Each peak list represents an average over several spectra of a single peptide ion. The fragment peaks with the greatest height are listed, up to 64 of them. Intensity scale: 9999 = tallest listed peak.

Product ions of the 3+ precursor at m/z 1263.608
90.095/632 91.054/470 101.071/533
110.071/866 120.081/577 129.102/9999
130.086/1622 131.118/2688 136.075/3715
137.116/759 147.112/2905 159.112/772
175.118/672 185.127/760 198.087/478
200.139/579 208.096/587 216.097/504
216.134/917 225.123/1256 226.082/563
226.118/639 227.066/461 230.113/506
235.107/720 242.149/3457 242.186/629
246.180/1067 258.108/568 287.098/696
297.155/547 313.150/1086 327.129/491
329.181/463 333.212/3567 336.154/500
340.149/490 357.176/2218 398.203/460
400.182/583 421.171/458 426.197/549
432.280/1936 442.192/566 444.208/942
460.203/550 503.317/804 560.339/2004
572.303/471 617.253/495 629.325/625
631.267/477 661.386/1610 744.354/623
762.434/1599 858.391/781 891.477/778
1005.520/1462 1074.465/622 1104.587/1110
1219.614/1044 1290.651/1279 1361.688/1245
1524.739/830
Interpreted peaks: 147.112 is y(1) +K, 246.180 is y(2) +V, 333.212 is y(3) +S, 432.280 is y(4) +V, 503.317 is y(5) +A, 560.339 is y(6) +G, 661.386 is y(7) +T, 762.434 is y(8) +T, 891.477 is y(9) +E, 1005.520 is y(10) +N, 1104.587 is y(11) +V, 1219.614 is y(12) +D, 1290.651 is y(13) +A, 1361.688 is y(14) +A, 1524.739 is y(15) +Y, 242.149 is b(2) +LQ, 357.176 is b(3) +D, 444.208 is b(4) +S, 572.303 is b(5) +K, 629.325 is b(6) +G, 858.391 is b(8) +ND, 1074.465 is b(10) +TD, 129.102 is y(1)-H2O, 130.086 is y(1)-NH3, 225.123 is b(2)-NH3, 340.149 is b(3)-NH3, 426.197 is b(4)-H2O, 329.181 is a(3), 185.127 is internal AL, 198.087 is internal TN-H2O, 216.097 is internal TN, 216.134 is internal SK, 230.113 is internal TGA, 235.107 is internal YA, 242.186 is internal LK, 258.108 is internal AAD, 287.098 is internal GND, 336.154 is internal TYA, 400.182 is internal ADVN, 421.171 is internal YAAD, 101.071 is Q immonium, 136.075 is Y immonium
Top hit: LQDSKGNDTDTYALKDTNGNLYAADVNETTGAVSVK (99%)
Mods: none | Formula: C159H254N44O63 | Bond coverage: 22 of 35 | Taxon: Escherichia coli

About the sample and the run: The biological material was derived from Escherichia coli. Fragment ions were generated by HCD.